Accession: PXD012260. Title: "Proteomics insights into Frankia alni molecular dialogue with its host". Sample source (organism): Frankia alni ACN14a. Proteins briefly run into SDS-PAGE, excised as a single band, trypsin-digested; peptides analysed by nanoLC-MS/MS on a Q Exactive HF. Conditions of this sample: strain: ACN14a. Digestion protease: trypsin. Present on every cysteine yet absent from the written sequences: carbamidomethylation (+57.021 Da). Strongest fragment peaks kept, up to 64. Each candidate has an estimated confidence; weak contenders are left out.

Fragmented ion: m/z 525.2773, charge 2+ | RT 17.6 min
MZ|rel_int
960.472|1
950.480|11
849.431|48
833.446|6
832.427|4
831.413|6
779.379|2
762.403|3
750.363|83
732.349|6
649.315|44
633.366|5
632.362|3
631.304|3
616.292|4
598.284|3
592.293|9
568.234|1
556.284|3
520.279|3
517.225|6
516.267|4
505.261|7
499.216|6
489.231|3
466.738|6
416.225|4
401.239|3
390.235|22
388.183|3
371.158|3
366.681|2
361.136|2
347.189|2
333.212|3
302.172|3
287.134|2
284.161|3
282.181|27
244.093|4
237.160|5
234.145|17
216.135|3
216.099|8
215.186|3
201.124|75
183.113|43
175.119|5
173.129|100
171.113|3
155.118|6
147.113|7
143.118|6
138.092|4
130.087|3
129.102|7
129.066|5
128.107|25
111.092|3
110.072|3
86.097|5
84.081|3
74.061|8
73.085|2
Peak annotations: 147.113 [y1], 234.145 [y2], 333.212 [y3], 390.235 [y4], 505.261 [y5], 592.293 [y6], 649.315 [y7], 750.363 [y8], 849.431 [y9], 950.480 [y10], 201.124 [b2], 401.239 [b4], 129.102 [y1-H2O], 130.087 [y1-NH3], 216.135 [y2-H2O], 631.304 [y7-H2O], 732.349 [y8-H2O], 366.681 [y8-H2O^2], 466.738 [y10-H2O^2], 183.113 [b2-H2O], 282.181 [b3-H2O], 173.129 [a2], 284.161 [int TVT-H2O], 302.172 [int TVT], 361.136 [int TGSD], 74.061 [imm(T)], 84.081 [imm(K-NH3)]
Best candidate: VTVTGSDGVSK, 0.99
Mods: none
Intensity explained: 77%
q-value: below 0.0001
Taxon: Frankia alni
Stretches of unproven order: none